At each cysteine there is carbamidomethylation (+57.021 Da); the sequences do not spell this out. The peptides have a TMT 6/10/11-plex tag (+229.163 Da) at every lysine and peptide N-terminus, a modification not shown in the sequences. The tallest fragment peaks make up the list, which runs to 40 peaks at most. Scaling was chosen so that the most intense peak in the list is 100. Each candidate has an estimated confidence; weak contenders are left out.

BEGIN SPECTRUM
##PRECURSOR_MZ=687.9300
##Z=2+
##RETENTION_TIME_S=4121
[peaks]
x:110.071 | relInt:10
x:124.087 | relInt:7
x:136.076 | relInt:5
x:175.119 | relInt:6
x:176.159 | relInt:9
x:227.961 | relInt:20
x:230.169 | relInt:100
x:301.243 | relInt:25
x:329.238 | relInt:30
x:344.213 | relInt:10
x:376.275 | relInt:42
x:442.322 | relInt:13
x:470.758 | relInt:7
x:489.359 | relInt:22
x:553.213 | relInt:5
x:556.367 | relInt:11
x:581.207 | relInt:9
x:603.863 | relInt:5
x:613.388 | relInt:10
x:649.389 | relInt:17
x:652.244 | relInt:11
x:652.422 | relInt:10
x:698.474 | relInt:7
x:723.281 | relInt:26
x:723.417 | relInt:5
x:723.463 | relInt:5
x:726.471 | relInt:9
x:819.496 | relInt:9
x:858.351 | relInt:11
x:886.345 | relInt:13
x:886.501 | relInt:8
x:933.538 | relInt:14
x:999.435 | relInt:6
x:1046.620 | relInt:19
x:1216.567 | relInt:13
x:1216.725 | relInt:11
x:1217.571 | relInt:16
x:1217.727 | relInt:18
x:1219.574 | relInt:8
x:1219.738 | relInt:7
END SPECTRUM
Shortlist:
- VINGICLK - 99%
Mods: only the fixed ones | Precursor mass error: -1.2 ppm | Bond coverage: 7 of 7 | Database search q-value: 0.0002 | Organism: Drosophila melanogaster | Residues the ladder does not order: none
Interpreted peaks:
y1: 376.275
y2: 489.359
y3: 649.389
y5: 819.496
y6: 933.538
y7: 1046.620
b1: 329.238
b2: 442.322
b3: 556.367
b4: 613.388
b5: 726.471
b6: 886.501
a1: 301.243
a5: 698.474
cleaved tag: 230.169

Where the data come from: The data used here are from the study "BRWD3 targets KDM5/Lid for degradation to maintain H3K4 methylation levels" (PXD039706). Species: Drosophila melanogaster. Conditions of this sample: material: embryos; time: 18-24 h after egg laying; extract: anti-HA immunoprecipitation; mixed conditions: BRWD3-HA IP and Oregon-R control IP, 3 replicates each. Protein cleavage by trypsin. Which instrument and fragmentation? Orbitrap Fusion and HCD.